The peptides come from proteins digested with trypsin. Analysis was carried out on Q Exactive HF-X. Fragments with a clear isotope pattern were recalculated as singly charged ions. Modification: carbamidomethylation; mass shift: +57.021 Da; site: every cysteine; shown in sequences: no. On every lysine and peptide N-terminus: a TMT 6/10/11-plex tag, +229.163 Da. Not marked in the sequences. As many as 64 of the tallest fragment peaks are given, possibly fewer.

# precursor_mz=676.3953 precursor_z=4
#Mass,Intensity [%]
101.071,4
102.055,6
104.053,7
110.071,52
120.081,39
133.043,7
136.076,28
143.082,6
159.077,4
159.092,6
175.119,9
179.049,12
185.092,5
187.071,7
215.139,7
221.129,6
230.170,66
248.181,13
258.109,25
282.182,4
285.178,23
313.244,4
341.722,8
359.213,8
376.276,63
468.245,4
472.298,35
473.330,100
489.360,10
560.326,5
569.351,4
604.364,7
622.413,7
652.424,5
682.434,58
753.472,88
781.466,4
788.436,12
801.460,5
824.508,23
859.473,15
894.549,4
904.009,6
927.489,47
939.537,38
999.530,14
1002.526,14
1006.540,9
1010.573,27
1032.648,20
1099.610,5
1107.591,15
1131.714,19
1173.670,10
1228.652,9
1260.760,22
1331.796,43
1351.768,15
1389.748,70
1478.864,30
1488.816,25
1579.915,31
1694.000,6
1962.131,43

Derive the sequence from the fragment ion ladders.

Precursor at m/z 676.3953 and 4+, hence neutral mass 2701.552 Da.

y ions, from the C-terminus, starting at water plus a proton (19.018):
y1 376.276: +357.258 = K(+229.16)
y2 473.330: +97.054 = P
y(n) 1032.648: +559.318 = a gap, not read here
y(n) 1131.714: +99.066 = V
y(n) 1260.760: +129.046 = E
y(n) 1331.796: +71.036 = A
y(n) 1478.864: +147.068 = F
y(n) 1579.915: +101.051 = T
From the final y ion to the whole peptide (MH+): 1122.64 = a gap, not read here

Here is the b series, read from the N-terminus and starting from a proton (1.007):
b1 359.213: +358.206 = E with the terminal +229.16
b2 472.298: +113.085 = L/I
b3 569.351: +97.053 = P
b4 682.434: +113.083 = L/I
b5 753.472: +71.038 = A
b6 824.508: +71.036 = A
b7 939.537: +115.029 = D
b8 1010.573: +71.036 = A

Across the two ladders, b 1010.573 to the complement of y 1579.915: 113.08 = L/I

Result: ELPLAADALTFAEV<gap 559.318>PK, incomplete where a mass is shown. I and L are not distinguished.

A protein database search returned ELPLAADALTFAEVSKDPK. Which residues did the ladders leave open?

The gap of 559.318 is SK[+229.1629]D, calculated 559.317.
Calculated mass 2701.551 Da; observed 2701.552 Da.

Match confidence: very strong
Annotation:
immonium E	102.06
immonium F	120.08
int AA	143.08
int AD-CO	159.08
int AD	187.07
int LT	215.14
tag ion	230.17
int AAD	258.11
int PLA	282.18
b1	359.21
y1	376.28
int PLAAD	468.25
b2	472.30
y2	473.33
int SKD	560.33
b3	569.35
b4	682.43
b5	753.47
b6	824.51
b7	939.54
b8	1010.57
y5	1032.65
y6	1131.71
y7	1260.76
y8	1331.80
y9	1478.86
y10	1579.92